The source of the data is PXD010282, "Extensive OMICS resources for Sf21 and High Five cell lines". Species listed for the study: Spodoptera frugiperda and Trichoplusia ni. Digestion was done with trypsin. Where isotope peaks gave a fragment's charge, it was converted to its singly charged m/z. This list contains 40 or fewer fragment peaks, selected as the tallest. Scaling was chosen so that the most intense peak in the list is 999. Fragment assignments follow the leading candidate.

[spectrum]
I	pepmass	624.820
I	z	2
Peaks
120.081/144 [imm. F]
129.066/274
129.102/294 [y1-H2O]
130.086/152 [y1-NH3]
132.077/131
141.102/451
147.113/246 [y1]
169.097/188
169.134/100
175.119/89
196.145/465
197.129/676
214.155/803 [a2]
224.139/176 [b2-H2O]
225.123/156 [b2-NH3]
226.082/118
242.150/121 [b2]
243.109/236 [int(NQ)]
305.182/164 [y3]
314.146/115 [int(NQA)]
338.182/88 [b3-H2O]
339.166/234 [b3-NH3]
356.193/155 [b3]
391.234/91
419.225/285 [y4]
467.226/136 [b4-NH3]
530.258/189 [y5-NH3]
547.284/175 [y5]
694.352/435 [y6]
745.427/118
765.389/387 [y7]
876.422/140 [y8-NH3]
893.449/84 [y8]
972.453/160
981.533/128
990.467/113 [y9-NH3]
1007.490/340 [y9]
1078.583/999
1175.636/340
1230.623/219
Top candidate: QINQAFQNGTK, probability 0.99
Modified residues: none | Molecular formula: C53H85N17O18 | Theoretical neutral mass: 1247.6258 Da | Intensity explained: 54% | Cleavages seen: 8 of 10 | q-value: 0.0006